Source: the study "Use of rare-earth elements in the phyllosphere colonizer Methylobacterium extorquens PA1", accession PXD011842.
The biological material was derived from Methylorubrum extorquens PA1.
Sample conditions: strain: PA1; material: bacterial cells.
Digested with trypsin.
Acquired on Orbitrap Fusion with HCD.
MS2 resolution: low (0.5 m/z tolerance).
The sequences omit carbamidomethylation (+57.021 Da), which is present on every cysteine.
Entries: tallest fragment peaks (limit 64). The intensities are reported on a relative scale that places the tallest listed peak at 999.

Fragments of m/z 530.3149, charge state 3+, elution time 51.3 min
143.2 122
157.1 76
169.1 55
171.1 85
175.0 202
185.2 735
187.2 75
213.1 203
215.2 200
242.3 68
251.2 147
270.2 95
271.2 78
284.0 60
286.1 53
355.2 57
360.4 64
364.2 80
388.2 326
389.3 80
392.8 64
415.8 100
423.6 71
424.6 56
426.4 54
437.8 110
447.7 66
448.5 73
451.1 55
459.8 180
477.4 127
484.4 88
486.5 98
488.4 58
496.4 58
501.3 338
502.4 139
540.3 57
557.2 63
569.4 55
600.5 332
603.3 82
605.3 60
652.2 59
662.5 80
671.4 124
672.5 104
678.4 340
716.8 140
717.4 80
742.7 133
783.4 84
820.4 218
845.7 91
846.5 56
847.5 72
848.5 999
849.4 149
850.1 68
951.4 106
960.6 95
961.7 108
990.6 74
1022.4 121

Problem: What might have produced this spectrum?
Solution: IHLLQGGQAAVIGGVR (99%)

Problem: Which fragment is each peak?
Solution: y(1) (175.0) | b(2) (251.2) | b(7)(2+) (360.4) | b(3) (364.2) | y(4) (388.2) | y(4) M+1 (389.3) | b(9)(2+) (459.8) | b(4) (477.4) | y(5)-17 or y(11)-17(2+) (484.4) | b(10)-18(2+) (486.5) | y(5) (501.3) | y(5) M+1 (502.4) | y(12)(2+) (557.2) | y(6) (600.5) | b(5) (605.3) | b(6) (662.5) | y(7) (671.4) | y(8) (742.7) | b(8) (847.5)

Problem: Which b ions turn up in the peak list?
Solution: b2, b3, b4, b5, b6, b7, b8 and b9.

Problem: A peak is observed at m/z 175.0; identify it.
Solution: m/z 175.0 = y(1); the last residue (R), charge 1+.

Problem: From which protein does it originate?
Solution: Putative metallophosphoesterase (TK0001_2258, A0A2N9ANX0), residues 97 to 112; the same sequence is also encoded elsewhere (other genes: 2).